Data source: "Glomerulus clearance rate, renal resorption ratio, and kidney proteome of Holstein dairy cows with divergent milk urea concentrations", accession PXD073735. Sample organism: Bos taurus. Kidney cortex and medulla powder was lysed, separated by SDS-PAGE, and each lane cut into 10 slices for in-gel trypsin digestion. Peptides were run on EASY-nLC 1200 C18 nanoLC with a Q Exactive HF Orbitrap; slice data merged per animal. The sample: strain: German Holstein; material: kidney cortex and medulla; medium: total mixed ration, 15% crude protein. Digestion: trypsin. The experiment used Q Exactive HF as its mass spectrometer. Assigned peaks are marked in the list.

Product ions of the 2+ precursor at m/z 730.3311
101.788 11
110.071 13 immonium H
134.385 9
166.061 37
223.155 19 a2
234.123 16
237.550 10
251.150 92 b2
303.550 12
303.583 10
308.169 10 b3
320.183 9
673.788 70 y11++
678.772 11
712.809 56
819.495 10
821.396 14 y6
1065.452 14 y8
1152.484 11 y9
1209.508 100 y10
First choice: LHGSEDQEAW[Trp->Kynurenin]QR
Probability correct: 0.35
Also possible: other, probability 0.65
Precursor neutral mass: 1458.648 Da